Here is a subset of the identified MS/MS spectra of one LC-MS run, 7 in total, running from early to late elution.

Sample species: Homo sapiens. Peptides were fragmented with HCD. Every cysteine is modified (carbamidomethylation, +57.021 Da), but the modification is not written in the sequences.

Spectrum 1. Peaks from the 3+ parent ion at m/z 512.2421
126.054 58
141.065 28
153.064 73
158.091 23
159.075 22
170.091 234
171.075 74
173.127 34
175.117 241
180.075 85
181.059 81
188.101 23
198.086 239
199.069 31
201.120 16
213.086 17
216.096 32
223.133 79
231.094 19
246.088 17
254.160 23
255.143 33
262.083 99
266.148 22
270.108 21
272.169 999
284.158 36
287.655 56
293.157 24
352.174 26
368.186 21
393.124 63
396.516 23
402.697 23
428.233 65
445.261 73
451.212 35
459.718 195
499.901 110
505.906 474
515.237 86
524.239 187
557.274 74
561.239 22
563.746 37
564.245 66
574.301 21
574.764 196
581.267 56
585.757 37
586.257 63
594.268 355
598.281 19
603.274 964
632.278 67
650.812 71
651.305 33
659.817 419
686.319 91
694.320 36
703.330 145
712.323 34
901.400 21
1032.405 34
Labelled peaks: 175.117 [y(1) +R] | 445.261 [y(3) +NR] | 223.133 [y(3)²⁺] | 574.301 [y(4) +E] | 287.655 [y(4)²⁺] | 352.174 [y(5)²⁺ +E] | 402.697 [y(6)²⁺ +T] | 459.718 [y(7)²⁺ +N] | 524.239 [y(8)²⁺ +E] | 574.764 [y(9)²⁺ +T] | 603.274 [y(10)²⁺ +G] | 659.817 [y(11)²⁺ +I] | 703.330 [y(12)²⁺ +S] | 216.096 [b(2) +QS] | 158.091 [y(1)-NH3] | 428.233 [y(3)-NH3] | 557.274 [y(4)-NH3] | 686.319 [y(5)-NH3] | 901.400 [y(7)-NH3] | 451.212 [y(7)-NH3²⁺] | 515.237 [y(8)-H2O²⁺] | 594.268 [y(10)-H2O²⁺] | 650.812 [y(11)-H2O²⁺] | 651.305 [y(11)-NH3²⁺] | 694.320 [y(12)-H2O²⁺] | 198.086 [b(2)-H2O] | 199.069 [b(2)-NH3] | 368.186 [b(4)-H2O] | 598.281 [b(6)-H2O] | 712.323 [b(7)-H2O] | 188.101 [a(2)] | 505.906 [precursor-H2O³⁺] | 141.065 [GT-H2O internal] | 159.075 [GT internal] | 173.127 [SI-CO internal] | 201.120 [SI internal] | 213.086 [TE-H2O internal] | 231.094 [TE internal]
Leading candidate: QSIGTENTEENRR with an M+1 precursor [90%]
Modified residues: none
Cleavages seen: 11 of 12

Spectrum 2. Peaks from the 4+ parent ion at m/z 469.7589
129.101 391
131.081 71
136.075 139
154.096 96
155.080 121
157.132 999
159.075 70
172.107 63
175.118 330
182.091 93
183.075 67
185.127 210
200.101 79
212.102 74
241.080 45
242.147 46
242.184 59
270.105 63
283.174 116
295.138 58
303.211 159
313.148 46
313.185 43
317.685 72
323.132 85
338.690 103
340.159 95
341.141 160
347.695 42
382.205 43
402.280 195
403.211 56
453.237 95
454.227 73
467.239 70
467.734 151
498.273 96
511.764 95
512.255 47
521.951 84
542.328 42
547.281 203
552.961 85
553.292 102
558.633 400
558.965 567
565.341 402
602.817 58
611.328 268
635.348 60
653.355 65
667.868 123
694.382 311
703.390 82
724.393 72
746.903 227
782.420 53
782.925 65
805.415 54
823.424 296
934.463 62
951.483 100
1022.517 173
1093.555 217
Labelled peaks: 175.118 [y(1) +R] | 303.211 [y(2) +K] | 402.280 [y(3) +V] | 565.341 [y(4) +Y] | 283.174 [y(4)²⁺] | 694.382 [y(5) +E] | 347.695 [y(5)²⁺] | 823.424 [y(6) +E] | 951.483 [y(7) +Q] | 1022.517 [y(8) +A] | 511.764 [y(8)²⁺] | 1093.555 [y(9) +A] | 547.281 [y(9)²⁺] | 611.328 [y(10)²⁺ +K] | 667.868 [y(11)²⁺ +L] | 338.690 [y(5)-H2O²⁺] | 805.415 [y(6)-H2O] | 403.211 [y(6)-H2O²⁺] | 934.463 [y(7)-NH3] | 467.239 [y(7)-H2O²⁺] | 467.734 [y(7)-NH3²⁺] | 602.817 [y(10)-NH3²⁺] | 172.107 [AQ-CO internal] | 200.101 [AQ internal] | 242.184 [LK internal] | 136.075 [imm Y]
Leading candidate: [+42.0106]-KKENLKAAQEEYVKR [98%]
Modified residues: acetylation on the N-terminus
Precursor mass error: -7.9 ppm
Cleavages seen: 11 of 14

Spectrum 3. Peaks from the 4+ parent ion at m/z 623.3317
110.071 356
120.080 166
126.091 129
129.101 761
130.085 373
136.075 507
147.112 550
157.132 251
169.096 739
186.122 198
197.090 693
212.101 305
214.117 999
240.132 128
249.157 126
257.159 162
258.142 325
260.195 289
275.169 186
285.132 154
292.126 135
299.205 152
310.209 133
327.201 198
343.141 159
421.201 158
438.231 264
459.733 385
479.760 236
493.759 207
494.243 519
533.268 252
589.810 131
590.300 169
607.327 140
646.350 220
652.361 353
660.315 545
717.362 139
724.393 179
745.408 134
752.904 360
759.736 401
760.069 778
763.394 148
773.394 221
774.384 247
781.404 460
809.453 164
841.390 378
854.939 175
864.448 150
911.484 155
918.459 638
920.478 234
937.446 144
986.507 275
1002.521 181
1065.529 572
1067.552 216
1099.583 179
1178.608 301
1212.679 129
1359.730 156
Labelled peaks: 147.112 [y(1) +K] | 275.169 [y(2) +Q] | 438.231 [y(3) +Y] | 652.361 [y(5) +TL] | 781.404 [y(6) +E] | 918.459 [y(7) +H] | 459.733 [y(7)²⁺] | 1065.529 [y(8) +F] | 533.268 [y(8)²⁺] | 1178.608 [y(9) +L] | 589.810 [y(9)²⁺] | 646.350 [y(10)²⁺ +I] | 724.393 [y(12)²⁺ +GV] | 752.904 [y(13)²⁺ +G] | 809.453 [y(14)²⁺ +I] | 129.101 [y(1)-H2O] | 130.085 [y(1)-NH3] | 257.159 [y(2)-H2O] | 258.142 [y(2)-NH3] | 421.201 [y(3)-NH3] | 763.394 [y(6)-H2O] | 214.117 [GGV internal] | 327.201 [IGGV internal] | 110.071 [imm H] | 120.080 [imm F] | 136.075 [imm Y]
Leading candidate: [+42.0106]-VDSSINQSIGGVILFHETLYQK [90%]
Modified residues: acetylation on the N-terminus
Precursor mass error: +7.0 ppm
Cleavages seen: 12 of 21

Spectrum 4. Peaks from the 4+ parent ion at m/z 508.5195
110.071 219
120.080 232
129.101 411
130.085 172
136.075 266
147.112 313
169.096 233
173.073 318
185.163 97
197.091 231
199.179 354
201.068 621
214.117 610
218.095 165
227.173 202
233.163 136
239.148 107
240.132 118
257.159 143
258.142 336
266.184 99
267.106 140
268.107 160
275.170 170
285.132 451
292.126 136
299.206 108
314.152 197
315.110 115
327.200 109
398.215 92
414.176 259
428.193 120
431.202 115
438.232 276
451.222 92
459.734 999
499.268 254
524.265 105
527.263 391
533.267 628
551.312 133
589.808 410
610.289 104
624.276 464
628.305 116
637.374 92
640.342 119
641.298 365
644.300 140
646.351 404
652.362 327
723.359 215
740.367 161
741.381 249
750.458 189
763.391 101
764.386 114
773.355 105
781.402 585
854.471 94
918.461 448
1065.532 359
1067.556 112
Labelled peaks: 147.112 [y(1) +K] | 275.170 [y(2) +Q] | 438.232 [y(3) +Y] | 551.312 [y(4) +L] | 652.362 [y(5) +T] | 781.402 [y(6) +E] | 918.461 [y(7) +H] | 459.734 [y(7)²⁺] | 1065.532 [y(8) +F] | 533.267 [y(8)²⁺] | 589.808 [y(9)²⁺ +L] | 646.351 [y(10)²⁺ +I] | 129.101 [y(1)-H2O] | 130.085 [y(1)-NH3] | 257.159 [y(2)-H2O] | 258.142 [y(2)-NH3] | 763.391 [y(6)-H2O] | 451.222 [y(7)-NH3²⁺] | 524.265 [y(8)-H2O²⁺] | 199.179 [IL-CO internal] | 214.117 [GGV internal] | 227.173 [IL internal] | 267.106 [HE internal] | 285.132 [FH internal] | 292.126 [YQ internal] | 327.200 [IGGV internal] | 398.215 [LFH internal] | 414.176 [FHE internal] | 428.193 [PCIG internal] | 110.071 [imm H] | 120.080 [imm F] | 136.075 [imm Y]
Leading candidate: [+42.0106]-NPCIGGVILFHETLYQK [90%]
Modified residues: acetylation on the N-terminus
Precursor mass error: +9.5 ppm
Cleavages seen: 10 of 16

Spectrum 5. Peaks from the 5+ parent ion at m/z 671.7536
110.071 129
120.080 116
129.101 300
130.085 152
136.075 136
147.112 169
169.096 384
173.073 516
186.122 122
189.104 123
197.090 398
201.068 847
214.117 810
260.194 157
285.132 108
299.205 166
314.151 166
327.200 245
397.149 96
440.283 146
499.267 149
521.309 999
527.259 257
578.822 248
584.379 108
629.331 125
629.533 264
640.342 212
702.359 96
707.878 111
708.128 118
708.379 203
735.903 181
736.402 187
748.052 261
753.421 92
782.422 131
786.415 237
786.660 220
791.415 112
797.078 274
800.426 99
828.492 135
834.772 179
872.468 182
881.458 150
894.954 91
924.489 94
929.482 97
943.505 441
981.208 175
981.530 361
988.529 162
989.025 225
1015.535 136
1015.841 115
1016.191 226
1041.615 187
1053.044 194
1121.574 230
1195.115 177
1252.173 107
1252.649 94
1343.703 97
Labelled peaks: 147.112 [y(1) +K] | 260.194 [y(2) +I] | 584.379 [y(5) +PQV] | 828.492 [y(7) +PF] | 1041.615 [y(9) +GR] | 521.309 [y(9)²⁺] | 578.822 [y(10)²⁺ +D] | 735.903 [y(13)²⁺ +KAD] | 881.458 [y(15)²⁺ +YQ] | 988.529 [y(17)²⁺ +TL] | 1053.044 [y(18)²⁺ +E] | 702.359 [y(18)³⁺] | 1121.574 [y(19)²⁺ +H] | 748.052 [y(19)³⁺] | 1195.115 [y(20)²⁺ +F] | 797.078 [y(20)³⁺] | 834.772 [y(21)³⁺ +L] | 872.468 [y(22)³⁺ +I] | 924.489 [y(24)³⁺ +GV] | 943.505 [y(25)³⁺ +G] | 981.208 [y(26)³⁺ +I] | 129.101 [y(1)-H2O] | 130.085 [y(1)-NH3] | 791.415 [y(14)-NH3²⁺] | 929.482 [y(16)-NH3²⁺] | 214.117 [GGV internal] | 285.132 [FH internal] | 327.200 [IGGV internal] | 527.259 [LFHE internal] | 110.071 [imm H] | 120.080 [imm F] | 136.075 [imm Y] | 736.402 [y(13)²⁺ M+1] | 989.025 [y(17)²⁺ M+1]
Leading candidate: [+42.0106]-NPCIGGVILFHETLYQKADDGRPFPQVIK [90%]
Modified residues: acetylation on the N-terminus
Precursor mass error: +2.5 ppm
Cleavages seen: 17 of 28

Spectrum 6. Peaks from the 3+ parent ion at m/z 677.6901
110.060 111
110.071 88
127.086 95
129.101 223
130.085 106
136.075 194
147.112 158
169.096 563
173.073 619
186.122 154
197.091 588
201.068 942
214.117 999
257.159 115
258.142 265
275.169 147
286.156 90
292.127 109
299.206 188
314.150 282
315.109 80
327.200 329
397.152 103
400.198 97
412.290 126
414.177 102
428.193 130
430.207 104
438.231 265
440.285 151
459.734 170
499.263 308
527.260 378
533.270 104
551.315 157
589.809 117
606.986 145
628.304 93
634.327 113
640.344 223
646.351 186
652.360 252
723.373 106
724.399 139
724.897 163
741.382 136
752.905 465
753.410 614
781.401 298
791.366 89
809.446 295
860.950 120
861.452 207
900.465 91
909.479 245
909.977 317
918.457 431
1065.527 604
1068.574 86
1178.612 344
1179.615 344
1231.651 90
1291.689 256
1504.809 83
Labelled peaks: 147.112 [y(1) +K] | 275.169 [y(2) +Q] | 438.231 [y(3) +Y] | 551.315 [y(4) +L] | 652.360 [y(5) +T] | 781.401 [y(6) +E] | 918.457 [y(7) +H] | 459.734 [y(7)²⁺] | 1065.527 [y(8) +F] | 533.270 [y(8)²⁺] | 1178.612 [y(9) +L] | 589.809 [y(9)²⁺] | 1291.689 [y(10) +I] | 646.351 [y(10)²⁺] | 724.399 [y(12)²⁺ +GV] | 1504.809 [y(13) +G] | 752.905 [y(13)²⁺] | 809.446 [y(14)²⁺ +I] | 129.101 [y(1)-H2O] | 130.085 [y(1)-NH3] | 257.159 [y(2)-H2O] | 258.142 [y(2)-NH3] | 214.117 [GGV internal] | 327.200 [IGGV internal] | 414.177 [FHE internal] | 428.193 [PCIG internal] | 527.260 [LFHE internal] | 110.071 [imm H] | 136.075 [imm Y] | 724.897 [y(12)²⁺ M+1] | 753.410 [y(13)²⁺ M+1] | 1179.615 [y(9) M+1]
Leading candidate: [+42.0106]-NPCIGGVILFHETLYQK [90%]
Modified residues: acetylation on the N-terminus
Precursor mass error: +9.3 ppm
Cleavages seen: 13 of 16

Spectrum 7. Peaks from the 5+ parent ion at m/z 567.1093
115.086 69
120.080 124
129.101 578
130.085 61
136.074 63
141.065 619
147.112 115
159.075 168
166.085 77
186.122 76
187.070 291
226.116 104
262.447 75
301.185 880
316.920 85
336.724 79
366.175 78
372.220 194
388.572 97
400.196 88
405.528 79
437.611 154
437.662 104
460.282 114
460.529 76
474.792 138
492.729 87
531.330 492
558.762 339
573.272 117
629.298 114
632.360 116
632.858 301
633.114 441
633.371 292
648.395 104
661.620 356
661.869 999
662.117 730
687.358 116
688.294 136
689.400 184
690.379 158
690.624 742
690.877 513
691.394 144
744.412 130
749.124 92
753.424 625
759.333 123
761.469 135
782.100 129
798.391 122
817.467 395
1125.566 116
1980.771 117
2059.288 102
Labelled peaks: 147.112 [y(1) +K] | 301.185 [y(3) +PG] | 372.220 [y(4) +A] | 474.792 [y(9)²⁺] | 531.330 [y(10)²⁺ +I] | 632.360 [y(12)²⁺ +SD] | 753.424 [y(14)²⁺ +EL] | 817.467 [y(15)²⁺ +K] | 129.101 [y(1)-H2O] | 130.085 [y(1)-NH3] | 186.122 [y(2)-H2O] | 744.412 [y(14)-H2O²⁺] | 226.116 [APG internal] | 136.074 [imm Y]
Leading candidate: [+42.0106]-QYPALTPEQKKELSDIAHRIVAPGK [90%]
Modified residues: acetylation on the N-terminus
Precursor mass error: -8.5 ppm
Cleavages seen: 8 of 24